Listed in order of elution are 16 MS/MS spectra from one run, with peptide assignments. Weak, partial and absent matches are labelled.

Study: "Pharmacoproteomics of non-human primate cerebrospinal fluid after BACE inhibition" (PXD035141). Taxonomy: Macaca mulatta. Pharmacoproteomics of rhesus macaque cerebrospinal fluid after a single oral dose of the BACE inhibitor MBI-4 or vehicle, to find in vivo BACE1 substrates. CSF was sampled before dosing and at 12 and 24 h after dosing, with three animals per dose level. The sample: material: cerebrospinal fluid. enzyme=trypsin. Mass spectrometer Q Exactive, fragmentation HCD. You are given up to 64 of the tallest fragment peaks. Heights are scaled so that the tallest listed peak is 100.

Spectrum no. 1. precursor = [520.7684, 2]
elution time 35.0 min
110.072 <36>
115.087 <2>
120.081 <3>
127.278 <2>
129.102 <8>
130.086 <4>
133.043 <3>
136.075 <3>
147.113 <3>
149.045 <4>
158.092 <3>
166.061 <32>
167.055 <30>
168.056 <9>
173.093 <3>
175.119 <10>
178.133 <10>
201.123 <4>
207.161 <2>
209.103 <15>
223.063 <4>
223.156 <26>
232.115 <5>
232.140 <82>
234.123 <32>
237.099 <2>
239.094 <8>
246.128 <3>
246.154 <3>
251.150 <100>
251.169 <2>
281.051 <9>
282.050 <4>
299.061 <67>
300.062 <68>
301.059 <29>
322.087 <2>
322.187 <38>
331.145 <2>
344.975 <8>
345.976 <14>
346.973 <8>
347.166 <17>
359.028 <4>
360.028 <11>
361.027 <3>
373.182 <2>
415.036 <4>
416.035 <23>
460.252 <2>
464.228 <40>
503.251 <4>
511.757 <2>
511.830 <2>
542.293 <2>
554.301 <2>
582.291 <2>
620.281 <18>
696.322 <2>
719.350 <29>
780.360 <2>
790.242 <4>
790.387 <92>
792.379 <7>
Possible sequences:
1. LHAVC[Carbamidomethyl]IN[Deamidated]GR, probability 99%
Ions assigned: y1 (175.119); y2 (232.140); y3 (347.166); y4 (460.252); y5 (620.281); y6 (719.350); y7 (790.387); y8++ (464.228); b2 (251.150); b3 (322.187); y1-NH3 (158.092); a2 (223.156); HA internal (209.103); AVC[Carbamidomethyl] internal (331.145); Imm-H (110.072); Imm-C(cam) (133.043)

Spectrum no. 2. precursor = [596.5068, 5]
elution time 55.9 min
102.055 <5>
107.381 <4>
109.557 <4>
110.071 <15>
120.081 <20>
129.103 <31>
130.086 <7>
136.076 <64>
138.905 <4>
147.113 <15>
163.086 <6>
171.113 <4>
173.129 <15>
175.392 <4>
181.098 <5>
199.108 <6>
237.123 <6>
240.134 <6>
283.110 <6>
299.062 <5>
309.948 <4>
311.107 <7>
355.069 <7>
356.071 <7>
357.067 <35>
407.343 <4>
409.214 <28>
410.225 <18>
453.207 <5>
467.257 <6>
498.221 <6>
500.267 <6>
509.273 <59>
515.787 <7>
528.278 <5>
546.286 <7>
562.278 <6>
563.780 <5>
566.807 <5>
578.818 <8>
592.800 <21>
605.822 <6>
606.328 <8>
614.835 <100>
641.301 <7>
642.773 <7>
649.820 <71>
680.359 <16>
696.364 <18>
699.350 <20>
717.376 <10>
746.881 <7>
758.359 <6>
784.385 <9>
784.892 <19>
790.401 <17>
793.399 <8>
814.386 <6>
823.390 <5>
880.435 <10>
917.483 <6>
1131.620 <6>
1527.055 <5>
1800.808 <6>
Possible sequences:
1. KEEAGVRPSTENVSTYPTLSQRPGGSTK isolated at M+2, probability 90%
Ions assigned: y1 (147.113); y6 (546.286); y9 (917.483); y10++ (515.787); y11 (1131.620); y12++ (614.835); y12+++ (410.225); y13++ (696.364); y14++ (746.881); y15++ (790.401); b10++ (528.278); b11++ (592.800); b12++ (649.820); b13++ (699.350); b15++ (793.399); y1-H2O (129.103); y1-NH3 (130.086); y12-H2O++ (605.822); y12-NH3++ (606.328); b2-H2O (240.134); b5-NH3 (498.221); b12-NH3++ (641.301); b15-H2O++ (784.385); b15-NH3++ (784.892); PT-CO internal (171.113); PT-H2O internal (181.098); PT internal (199.108); Imm-E (102.055); Imm-Y (136.076)

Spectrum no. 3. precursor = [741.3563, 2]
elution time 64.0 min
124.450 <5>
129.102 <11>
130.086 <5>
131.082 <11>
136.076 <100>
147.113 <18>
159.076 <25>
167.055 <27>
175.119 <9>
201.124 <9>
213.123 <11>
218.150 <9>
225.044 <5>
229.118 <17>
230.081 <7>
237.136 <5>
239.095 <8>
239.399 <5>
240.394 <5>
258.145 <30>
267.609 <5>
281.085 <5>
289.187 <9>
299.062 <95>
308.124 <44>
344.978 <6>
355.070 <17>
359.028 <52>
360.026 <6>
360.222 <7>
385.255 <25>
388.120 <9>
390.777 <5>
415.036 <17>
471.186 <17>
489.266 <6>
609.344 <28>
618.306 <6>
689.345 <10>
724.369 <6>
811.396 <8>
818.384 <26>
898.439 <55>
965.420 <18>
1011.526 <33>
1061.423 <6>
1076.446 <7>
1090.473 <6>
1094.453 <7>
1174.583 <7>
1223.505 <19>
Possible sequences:
1. SGYYLSSN[Deamidated]SHPLR, probability 99%
Ions assigned: y1 (175.119); y3 (385.255); y5 (609.344); y6 (724.369); y7 (811.396); y8 (898.439); y9 (1011.526); y10 (1174.583); b3 (308.124); b4 (471.186); Imm-Y (136.076)

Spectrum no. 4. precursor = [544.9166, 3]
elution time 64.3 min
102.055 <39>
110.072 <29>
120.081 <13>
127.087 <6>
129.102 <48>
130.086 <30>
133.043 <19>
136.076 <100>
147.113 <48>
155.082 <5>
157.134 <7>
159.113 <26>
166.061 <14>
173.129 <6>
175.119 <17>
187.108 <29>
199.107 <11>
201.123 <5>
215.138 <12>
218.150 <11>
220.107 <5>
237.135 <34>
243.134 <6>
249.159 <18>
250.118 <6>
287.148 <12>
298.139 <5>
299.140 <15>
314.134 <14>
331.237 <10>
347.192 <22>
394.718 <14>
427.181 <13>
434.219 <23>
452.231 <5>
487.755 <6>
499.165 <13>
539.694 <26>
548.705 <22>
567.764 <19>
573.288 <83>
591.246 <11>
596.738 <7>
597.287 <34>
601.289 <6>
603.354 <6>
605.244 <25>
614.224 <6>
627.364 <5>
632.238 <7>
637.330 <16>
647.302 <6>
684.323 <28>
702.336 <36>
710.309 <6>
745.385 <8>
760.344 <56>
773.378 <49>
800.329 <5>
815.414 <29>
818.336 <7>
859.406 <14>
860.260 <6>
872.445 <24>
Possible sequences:
1. VSPTDC[Carbamidomethyl]SAIEPEAEK, probability 90%
Ions assigned: y1 (147.113); y3 (347.192); y5 (573.288); y5++ (287.148); y6 (702.336); y7 (815.414); b2 (187.108); b8 (818.336); y1-H2O (129.102); y1-NH3 (130.086); y6-H2O (684.323); b8-H2O (800.329); a2 (159.113); PEA internal (298.139); PTD internal (314.134); EPEA internal (427.181); PTDC[Carbamidomethyl]SA internal (632.238); Imm-E (102.055); Imm-C(cam) (133.043)

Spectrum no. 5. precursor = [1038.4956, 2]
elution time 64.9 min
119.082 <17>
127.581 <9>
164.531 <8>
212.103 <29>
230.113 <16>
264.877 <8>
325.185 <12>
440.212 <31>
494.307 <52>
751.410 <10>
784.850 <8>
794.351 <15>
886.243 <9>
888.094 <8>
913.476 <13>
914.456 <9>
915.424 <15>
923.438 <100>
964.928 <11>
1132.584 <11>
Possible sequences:
1. TQPNLDNC[Carbamidomethyl]PFHEQPHLK isolated at M+1, probability 90%
Ions assigned: y4 (494.307); y6 (751.410); y9 (1132.584); y15++ (923.438); b2 (230.113); b16++ (964.928); b2-H2O (212.103); PNL internal (325.185); PNLD internal (440.212)

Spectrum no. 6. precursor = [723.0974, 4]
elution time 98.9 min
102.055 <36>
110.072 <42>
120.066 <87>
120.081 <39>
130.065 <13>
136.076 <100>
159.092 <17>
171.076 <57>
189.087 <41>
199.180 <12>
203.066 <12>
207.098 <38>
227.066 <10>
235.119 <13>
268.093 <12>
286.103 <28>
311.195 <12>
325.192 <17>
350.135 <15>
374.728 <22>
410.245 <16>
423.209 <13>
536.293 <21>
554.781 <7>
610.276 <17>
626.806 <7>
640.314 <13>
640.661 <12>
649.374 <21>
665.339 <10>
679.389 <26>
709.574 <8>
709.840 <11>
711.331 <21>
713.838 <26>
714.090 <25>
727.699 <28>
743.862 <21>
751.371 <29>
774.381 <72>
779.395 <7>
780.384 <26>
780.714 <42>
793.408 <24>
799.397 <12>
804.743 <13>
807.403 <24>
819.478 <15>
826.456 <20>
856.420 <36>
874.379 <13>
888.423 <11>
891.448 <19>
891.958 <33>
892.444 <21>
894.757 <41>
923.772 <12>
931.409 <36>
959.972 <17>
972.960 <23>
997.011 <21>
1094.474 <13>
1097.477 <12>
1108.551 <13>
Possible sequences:
1. ERHIIVAC[Carbamidomethyl]EGSPHVPVHFDASVEDST isolated at M+1, probability 99%
Ions assigned: y1 (120.066); y2 (207.098); b3 (423.209); b4 (536.293); b5 (649.374); b5++ (325.192); b6++ (374.728); b7 (819.478); b7++ (410.245); b9 (1108.551); b9++ (554.781); b11++ (626.806); b13++ (743.862); b14++ (793.408); b16++ (891.448); b17++ (959.972); b19+++ (727.699); b20+++ (751.371); b21+++ (780.384); b23+++ (856.420); b24+++ (894.757); b25+++ (923.772); y2-H2O (189.087); a1 (102.055); DS internal (203.066); PH internal (235.119); Imm-H (110.072); Imm-F (120.081); b21+++ 13C (780.714); b16++ 13C (891.958)

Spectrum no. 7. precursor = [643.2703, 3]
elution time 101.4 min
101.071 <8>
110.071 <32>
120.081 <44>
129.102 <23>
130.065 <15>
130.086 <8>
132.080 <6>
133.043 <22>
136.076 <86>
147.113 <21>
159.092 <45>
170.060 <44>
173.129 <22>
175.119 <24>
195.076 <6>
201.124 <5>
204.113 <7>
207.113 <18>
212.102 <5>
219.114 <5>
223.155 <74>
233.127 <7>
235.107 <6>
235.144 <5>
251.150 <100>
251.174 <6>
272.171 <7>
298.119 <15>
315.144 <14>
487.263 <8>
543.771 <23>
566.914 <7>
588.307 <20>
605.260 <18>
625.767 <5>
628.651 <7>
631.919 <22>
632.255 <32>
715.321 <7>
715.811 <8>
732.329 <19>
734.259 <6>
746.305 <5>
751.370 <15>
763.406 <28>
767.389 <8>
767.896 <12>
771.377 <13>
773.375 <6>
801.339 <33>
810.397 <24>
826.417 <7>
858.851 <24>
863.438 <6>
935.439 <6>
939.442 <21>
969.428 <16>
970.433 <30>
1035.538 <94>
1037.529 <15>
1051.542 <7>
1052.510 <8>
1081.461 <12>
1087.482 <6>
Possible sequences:
1. NPDGDVGGPWC[Carbamidomethyl]YTTNPR, carrying a sodium ion in place of a proton (+21.982 Da) at an undetermined site, probability 75%
Ions assigned: y1 (175.119); y2 (272.171); y4 (487.263); y5 (588.307); y6 (751.370); y14++ (801.339); y15++ (858.851); b2 (212.102); b2-NH3 (195.076); Imm-C(cam) (133.043); Imm-Y (136.076); Imm-W (159.092)

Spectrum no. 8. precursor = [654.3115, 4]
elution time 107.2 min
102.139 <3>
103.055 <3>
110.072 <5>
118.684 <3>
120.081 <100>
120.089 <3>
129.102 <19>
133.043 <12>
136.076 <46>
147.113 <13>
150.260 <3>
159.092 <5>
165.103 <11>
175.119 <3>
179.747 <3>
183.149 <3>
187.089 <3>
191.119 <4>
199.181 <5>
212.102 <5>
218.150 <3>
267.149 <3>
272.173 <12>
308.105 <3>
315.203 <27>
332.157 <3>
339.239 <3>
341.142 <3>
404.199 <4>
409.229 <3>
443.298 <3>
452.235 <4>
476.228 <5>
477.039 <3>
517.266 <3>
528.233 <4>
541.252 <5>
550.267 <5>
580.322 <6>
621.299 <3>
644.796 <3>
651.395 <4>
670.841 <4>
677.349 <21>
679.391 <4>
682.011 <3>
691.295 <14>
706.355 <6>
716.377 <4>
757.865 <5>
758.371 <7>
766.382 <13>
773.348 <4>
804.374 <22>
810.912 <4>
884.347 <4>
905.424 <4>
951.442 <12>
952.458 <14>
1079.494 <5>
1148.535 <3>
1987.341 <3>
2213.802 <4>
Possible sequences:
1. RPNC[Carbamidomethyl]YLFFC[Carbamidomethyl]PNEEAC[Carbamidomethyl]PLKPAK isolated at M+3, probability 80%
2. RPNC[Carbamidomethyl]YLFFC[Carbamidomethyl]PN[Deamidated]EEAC[Carbamidomethyl]PLKPAK isolated at M+2, probability 10%
Either deamidation, or the instrument picked a heavier isotope.
Ions assigned for the first candidate: y1 (147.113); y2 (218.150); y3 (315.203); y4 (443.298); y12++ (677.349); b4 (528.233); b5 (691.295); b6 (804.374); b7 (951.442); b7++ (476.228); y1-H2O (129.102); y16-NH3++ (952.458); b8-NH3++ (541.252); PN internal (212.102); FC[Carbamidomethyl] internal (308.105); PLK internal (339.239); Imm-F (120.081); Imm-C(cam) (133.043); Imm-Y (136.076)

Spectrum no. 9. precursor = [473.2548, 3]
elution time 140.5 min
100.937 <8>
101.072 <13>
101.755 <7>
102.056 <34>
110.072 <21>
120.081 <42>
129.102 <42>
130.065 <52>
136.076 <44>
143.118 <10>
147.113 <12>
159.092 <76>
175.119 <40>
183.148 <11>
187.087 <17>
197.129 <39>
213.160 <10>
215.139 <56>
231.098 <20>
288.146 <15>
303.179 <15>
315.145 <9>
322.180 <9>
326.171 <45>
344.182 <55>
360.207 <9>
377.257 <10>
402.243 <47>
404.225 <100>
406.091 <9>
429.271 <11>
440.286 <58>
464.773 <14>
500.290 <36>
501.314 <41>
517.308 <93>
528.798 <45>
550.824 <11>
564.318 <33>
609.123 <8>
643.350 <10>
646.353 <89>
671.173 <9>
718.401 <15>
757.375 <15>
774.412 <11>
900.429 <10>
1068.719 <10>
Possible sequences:
1. ITEIWQELTQR isolated at M+1, probability 99%
Ions assigned: y1 (175.119); y2 (303.179); y3 (404.225); y4 (517.308); y5 (646.353); y6 (774.412); b2 (215.139); b3 (344.182); b5 (643.350); b2-H2O (197.129); b3-H2O (326.171); TE internal (231.098); WQ internal (315.145); Imm-Q (101.072); Imm-E (102.056); Imm-W (159.092)

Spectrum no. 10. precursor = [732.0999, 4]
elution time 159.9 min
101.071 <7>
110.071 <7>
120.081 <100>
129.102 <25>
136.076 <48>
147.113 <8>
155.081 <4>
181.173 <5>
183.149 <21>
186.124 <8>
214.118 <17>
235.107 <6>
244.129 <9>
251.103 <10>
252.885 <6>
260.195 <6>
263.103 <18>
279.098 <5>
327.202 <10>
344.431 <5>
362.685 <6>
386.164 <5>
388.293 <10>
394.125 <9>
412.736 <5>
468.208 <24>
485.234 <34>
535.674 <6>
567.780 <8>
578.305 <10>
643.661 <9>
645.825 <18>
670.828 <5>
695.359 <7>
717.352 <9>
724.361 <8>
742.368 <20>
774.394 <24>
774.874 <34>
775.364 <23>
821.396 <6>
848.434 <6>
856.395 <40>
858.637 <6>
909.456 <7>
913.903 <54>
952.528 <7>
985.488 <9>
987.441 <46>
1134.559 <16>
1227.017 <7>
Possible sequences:
1. N[Deamidated]GVNVISGPIFDYDYDGLHDTEDKIK, probability 85%
2. NGVN[Deamidated]VISGPIFDYDYDGLHDTEDKIK, probability 10%
Localization is not certain.
Ions assigned for the first candidate: y1 (147.113); y2 (260.195); y3 (388.293); y7 (848.434); y8 (985.488); y10++ (578.305); y12++ (717.352); y13++ (774.874); y14++ (856.395); y15++ (913.903); y16++ (987.441); b4 (386.164); b5 (485.234); b8 (742.368); b10 (952.528); y1-H2O (129.102); b5-NH3 (468.208); b8-H2O (724.361); a3 (244.129); GP internal (155.081); VN-CO internal (186.124); VN internal (214.118); FD-CO internal (235.107); DY-CO internal (251.103); FD internal (263.103); DY internal (279.098); NVI internal (327.202); DYD internal (394.125); Imm-H (110.071); Imm-F (120.081); Imm-Y (136.076)

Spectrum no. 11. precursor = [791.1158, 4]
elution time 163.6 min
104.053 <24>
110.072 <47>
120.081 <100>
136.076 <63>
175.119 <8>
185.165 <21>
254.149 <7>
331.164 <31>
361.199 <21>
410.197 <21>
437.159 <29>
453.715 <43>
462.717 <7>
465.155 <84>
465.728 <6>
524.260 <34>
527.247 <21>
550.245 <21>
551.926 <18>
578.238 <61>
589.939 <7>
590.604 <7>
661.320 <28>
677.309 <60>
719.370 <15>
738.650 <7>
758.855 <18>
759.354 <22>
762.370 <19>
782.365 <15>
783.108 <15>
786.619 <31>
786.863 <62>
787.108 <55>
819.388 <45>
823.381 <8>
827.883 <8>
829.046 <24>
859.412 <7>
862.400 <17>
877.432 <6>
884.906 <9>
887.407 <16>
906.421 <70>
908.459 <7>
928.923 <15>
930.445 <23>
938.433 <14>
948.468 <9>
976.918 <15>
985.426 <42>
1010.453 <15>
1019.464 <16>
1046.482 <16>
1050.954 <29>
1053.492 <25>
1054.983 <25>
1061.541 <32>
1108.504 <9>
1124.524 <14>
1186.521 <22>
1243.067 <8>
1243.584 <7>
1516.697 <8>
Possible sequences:
1. C[Pyro-carbamidomethyl]SPHLVLSALMSDNHGATYAFSGTHYWR, probability 70%
Ions assigned: y1 (175.119); y2 (361.199); y3 (524.260); y4 (661.320); y4++ (331.164); y5 (762.370); y6 (819.388); y6++ (410.197); y7 (906.421); y7++ (453.715); y8 (1053.492); y8++ (527.247); y9 (1124.524); y13 (1516.697); y13++ (758.855); y14+++ (551.926); y15+++ (589.939); y17++ (985.426); y18++ (1050.954); y21++ (1186.521); y22++ (1243.067); y22+++ (829.046); b4 (465.155); b5 (578.238); b6 (677.309); b8 (877.432); b9 (948.468); b10 (1061.541); b15++ (823.381); b17++ (887.407); b19++ (1019.464); b20++ (1054.983); y17-NH3++ (976.918); b8-H2O (859.412); b9-H2O (930.445); b9-H2O++ (465.728); b18-H2O++ (928.923); b19-H2O++ (1010.453); b20-NH3++ (1046.482); a4 (437.159); a5 (550.245); p-H2O++++ (786.619); p-NH3++++ (786.863); Imm-M (104.053); Imm-H (110.072); Imm-F (120.081); Imm-Y (136.076); y13++ 13C (759.354); p-NH3++++ 13C (787.108)

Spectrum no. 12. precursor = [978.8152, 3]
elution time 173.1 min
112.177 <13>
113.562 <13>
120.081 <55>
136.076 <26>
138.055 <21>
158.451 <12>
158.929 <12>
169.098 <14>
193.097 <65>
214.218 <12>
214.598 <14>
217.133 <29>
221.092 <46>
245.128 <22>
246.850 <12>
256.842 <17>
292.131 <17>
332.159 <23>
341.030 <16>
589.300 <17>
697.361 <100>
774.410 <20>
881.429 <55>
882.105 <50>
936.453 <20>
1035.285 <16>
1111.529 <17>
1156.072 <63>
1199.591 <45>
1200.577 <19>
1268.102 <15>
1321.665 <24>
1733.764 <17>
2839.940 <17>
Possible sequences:
1. GYAPFSPDENSLVLFEGDEVYSTIRK isolated at M+1, probability 60%
Ions assigned: y20++ (1156.072); y21++ (1199.591); y23++ (1321.665); b2 (221.092); b3 (292.131); a2 (193.097); YAP internal (332.159); Imm-F (120.081); Imm-Y (136.076)

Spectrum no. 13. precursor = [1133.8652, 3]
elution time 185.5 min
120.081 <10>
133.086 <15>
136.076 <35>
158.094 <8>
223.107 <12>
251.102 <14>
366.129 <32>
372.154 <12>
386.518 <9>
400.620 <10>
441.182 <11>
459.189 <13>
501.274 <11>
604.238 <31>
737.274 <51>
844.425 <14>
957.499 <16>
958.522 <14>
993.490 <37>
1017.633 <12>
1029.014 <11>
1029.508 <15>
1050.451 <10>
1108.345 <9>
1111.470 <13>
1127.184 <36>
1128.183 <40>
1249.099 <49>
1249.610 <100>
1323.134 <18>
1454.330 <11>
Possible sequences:
1. QPYSYDFPEDVAPALGTSFSHMLGATNPTQR isolated at M+2, probability 55%
2. Q[Deamidated]PYSYDFPEDVAPALGTSFSHMLGATNPTQR isolated at M+1, probability 5%
Either deamidation, or the instrument picked a heavier isotope.
Ions assigned for the first candidate: y4 (501.274); y8 (844.425); y9 (957.499); y19++ (993.490); y20++ (1029.014); y24++ (1249.099); y1-NH3 (158.094); b3-NH3 (372.154); b4-NH3 (459.189); b6-NH3 (737.274); p-H2O+++ (1127.184); YS-CO internal (223.107); YS internal (251.102); SYD internal (366.129); Imm-F (120.081); Imm-Y (136.076); y20++ 13C (1029.508); y24++ 13C (1249.610)

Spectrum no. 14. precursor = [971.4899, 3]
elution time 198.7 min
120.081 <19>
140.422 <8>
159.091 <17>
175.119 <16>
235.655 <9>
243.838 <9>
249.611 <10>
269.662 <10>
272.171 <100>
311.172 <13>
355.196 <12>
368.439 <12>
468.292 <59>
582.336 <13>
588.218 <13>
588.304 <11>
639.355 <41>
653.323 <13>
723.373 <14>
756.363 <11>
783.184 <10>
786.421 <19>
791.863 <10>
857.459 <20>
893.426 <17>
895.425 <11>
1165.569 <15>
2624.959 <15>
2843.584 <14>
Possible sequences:
1. FPAETYALVGQQVTLEC[Carbamidomethyl]FAFGNPVPR isolated at M+1, probability 90%
Ions assigned: y1 (175.119); y2 (272.171); y4 (468.292); y5 (582.336); y6 (639.355); y7 (786.421); y8 (857.459); b8 (893.426); NPV internal (311.172); Imm-F (120.081)

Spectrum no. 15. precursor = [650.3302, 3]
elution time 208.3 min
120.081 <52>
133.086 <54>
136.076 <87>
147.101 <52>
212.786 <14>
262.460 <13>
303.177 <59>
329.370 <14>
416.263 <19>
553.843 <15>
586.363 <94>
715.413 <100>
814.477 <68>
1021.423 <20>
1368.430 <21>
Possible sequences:
1. LPDDC[Carbamidomethyl]TVGYIVEGLLGAR isolated at M+1, probability 90%
Ions assigned: y3 (303.177); y4 (416.263); y6 (586.363); y7 (715.413); y8 (814.477); b9 (1021.423); Imm-Y (136.076)

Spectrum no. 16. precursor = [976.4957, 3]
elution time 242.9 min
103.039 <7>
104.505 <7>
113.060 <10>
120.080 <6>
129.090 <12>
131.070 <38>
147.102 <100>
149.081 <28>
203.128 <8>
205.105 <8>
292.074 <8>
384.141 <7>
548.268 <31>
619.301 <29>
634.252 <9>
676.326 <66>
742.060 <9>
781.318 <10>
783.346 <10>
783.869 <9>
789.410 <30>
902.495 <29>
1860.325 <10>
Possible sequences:
1. AETNM[Oxidation]AFSPFSIASLLTQ[Deamidated]VLLGAGENTK, probability 60%
2. AETNM[Oxidation]AFSPFSIASLLTQVLLGAGENTK isolated at M+1, probability 30%
Either deamidation, or the instrument picked a heavier isotope.
Ions assigned for the first candidate: y5 (548.268); y6 (619.301); y7 (676.326); y8 (789.410); y9 (902.495); b6 (634.252); b7 (781.318); Imm-F (120.080)